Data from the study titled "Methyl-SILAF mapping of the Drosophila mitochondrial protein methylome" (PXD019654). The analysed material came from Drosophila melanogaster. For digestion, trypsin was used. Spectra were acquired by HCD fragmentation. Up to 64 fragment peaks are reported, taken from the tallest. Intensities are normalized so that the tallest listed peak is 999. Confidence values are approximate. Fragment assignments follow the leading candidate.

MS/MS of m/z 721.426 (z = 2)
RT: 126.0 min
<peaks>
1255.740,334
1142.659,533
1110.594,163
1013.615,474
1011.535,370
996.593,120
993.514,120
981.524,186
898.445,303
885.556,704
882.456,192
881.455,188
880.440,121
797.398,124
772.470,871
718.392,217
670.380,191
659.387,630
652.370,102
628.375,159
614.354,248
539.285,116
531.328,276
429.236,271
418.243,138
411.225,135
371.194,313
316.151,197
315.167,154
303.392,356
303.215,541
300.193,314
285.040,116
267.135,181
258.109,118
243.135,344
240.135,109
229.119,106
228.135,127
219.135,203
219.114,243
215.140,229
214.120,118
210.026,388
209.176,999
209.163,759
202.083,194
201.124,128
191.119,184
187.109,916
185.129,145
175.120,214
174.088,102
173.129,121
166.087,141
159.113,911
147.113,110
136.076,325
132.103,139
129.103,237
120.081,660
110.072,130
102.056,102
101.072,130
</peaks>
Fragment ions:
147.113,y1 +K
303.215,y2 +R
418.243,y3 +D
531.328,y4 +I
659.387,y5 +Q
772.470,y6 +L
885.556,y7 +L
1013.615,y8 +Q
1142.659,y9 +E
1255.740,y10 +L
628.375,y10++
187.109,b2 +SV
300.193,b3 +L
429.236,b4 +E
670.380,b6 +QL
129.103,y1-H2O
996.593,y8-NH3
411.225,b4-H2O
539.285,b5-H2O
652.370,b6-H2O
159.113,a2
201.124,internal ID-CO
215.140,internal LE-CO
229.119,internal ID
243.135,internal LE
258.109,internal EQ
371.194,internal LEQ
101.072,Q immonium
102.056,E immonium
Ranking:
* SVLEQLLQIDRK	0.99
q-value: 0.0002
Order taken from the database: S1-V2